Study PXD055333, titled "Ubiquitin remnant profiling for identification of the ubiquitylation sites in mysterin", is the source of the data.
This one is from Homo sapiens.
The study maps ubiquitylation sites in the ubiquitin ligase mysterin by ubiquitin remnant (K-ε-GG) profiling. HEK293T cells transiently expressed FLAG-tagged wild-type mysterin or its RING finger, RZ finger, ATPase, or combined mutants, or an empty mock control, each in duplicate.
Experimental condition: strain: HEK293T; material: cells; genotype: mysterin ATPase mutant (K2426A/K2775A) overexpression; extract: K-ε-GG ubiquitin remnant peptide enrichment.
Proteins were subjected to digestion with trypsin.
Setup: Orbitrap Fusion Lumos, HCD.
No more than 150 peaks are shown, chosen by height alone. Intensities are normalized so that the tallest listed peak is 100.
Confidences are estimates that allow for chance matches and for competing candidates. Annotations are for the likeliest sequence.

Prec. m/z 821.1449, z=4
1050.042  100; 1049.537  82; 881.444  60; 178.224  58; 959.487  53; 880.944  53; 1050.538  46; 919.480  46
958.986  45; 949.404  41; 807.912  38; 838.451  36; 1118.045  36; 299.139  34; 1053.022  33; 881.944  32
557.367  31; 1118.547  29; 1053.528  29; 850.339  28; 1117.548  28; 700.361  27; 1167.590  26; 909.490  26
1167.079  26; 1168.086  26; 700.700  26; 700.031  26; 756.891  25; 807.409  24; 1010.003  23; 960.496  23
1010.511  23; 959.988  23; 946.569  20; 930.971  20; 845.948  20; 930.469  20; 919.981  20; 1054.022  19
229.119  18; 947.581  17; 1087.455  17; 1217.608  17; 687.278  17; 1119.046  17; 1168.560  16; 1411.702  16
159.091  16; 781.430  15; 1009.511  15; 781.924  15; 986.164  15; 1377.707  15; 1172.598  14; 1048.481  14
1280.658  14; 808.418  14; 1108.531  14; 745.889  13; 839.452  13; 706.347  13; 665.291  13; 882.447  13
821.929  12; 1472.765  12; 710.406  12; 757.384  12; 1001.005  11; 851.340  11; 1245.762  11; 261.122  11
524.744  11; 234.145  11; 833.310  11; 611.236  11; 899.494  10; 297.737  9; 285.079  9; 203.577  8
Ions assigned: y7 = 710.406, y8 = 781.430, y9 = 838.451, y10 = 909.490, y12 = 1280.658, y13 = 1411.702, y13++ = 706.347, y14++ = 756.891, y15++ = 807.409, y16++ = 880.944, y17++ = 930.469, y18++ = 958.986, y19++ = 1009.511, y20++ = 1053.022, y21++ = 1117.548, y22++ = 1167.079, b7 = 687.278, b8 = 850.339, b9 = 949.404, b10 = 1048.481, y19-NH3++ = 1001.005, y21-H2O++ = 1108.531, internal VE = 229.119, immonium W = 159.091, y15++ isotope = 807.912, y15++ 2nd isotope = 808.418, y9 isotope = 839.452, b8 isotope = 851.340, y16++ isotope = 881.444, y16++ 2nd isotope = 881.944, y16++ 3rd isotope = 882.447, y17++ isotope = 930.971, y18++ isotope = 959.487, y18++ 2nd isotope = 959.988, y18++ 3rd isotope = 960.496, y20++ isotope = 1053.528, y20++ 2nd isotope = 1054.022, y21++ isotope = 1118.045, y21++ 2nd isotope = 1118.547, y21++ 3rd isotope = 1119.046, y22++ isotope = 1167.590, y22++ 2nd isotope = 1168.086
Top hit: WGDAGAEYVVESTGVFTTMEK[GG]AGAHLQGGAK
Reliability: 0.99
Chemical formula: C143H217N39O48S
Calculated monoisotopic mass: 3280.5459 Da
Explained intensity: 54%
Cleavages seen: 17 of 30
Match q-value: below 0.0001
Observed mass: 3280.550 Da
Residues whose order the peaks leave open: W1-E7, E20-K21, H25-K31